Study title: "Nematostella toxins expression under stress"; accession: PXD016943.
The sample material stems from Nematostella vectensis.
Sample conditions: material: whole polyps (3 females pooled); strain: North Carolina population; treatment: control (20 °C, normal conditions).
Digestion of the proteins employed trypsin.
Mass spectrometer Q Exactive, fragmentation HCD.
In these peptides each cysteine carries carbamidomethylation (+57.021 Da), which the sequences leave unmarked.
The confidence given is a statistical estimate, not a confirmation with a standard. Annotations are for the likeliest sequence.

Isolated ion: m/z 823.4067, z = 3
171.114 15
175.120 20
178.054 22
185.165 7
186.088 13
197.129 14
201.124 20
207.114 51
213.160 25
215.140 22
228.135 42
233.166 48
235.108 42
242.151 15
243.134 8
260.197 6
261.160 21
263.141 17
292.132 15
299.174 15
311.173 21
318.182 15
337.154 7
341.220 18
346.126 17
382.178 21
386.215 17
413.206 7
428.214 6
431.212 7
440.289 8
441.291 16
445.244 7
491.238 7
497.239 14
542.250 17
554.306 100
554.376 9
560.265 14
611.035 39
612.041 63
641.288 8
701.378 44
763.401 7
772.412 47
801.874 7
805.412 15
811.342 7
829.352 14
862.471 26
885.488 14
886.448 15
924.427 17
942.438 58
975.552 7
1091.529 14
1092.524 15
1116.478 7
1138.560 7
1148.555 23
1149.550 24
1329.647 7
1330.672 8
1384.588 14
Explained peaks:
- 175.12: y1
- 386.22: y3
- 554.31: y5
- 701.38: y6
- 772.41: y7
- 885.49: y8
- 1329.65: y13
- 763.40: y15(2+)
- 829.35: b8
- 942.44: b9
- 1138.56: b11
- 811.34: b8-H2O
- 924.43: b9-H2O
- 292.13: internal-FSG
- 311.17: internal-PVN
- 497.24: internal-PVNAD
Call: HFSGPDSTLPVNADGSLAFPAPNR isolated at M+1 (favoured, 65%); HFSGPDSTLPVN(+0.98)ADGSLAFPAPNR (outside chance, 20%)
Either deamidation, or the instrument picked a heavier isotope.
Species: Nematostella vectensis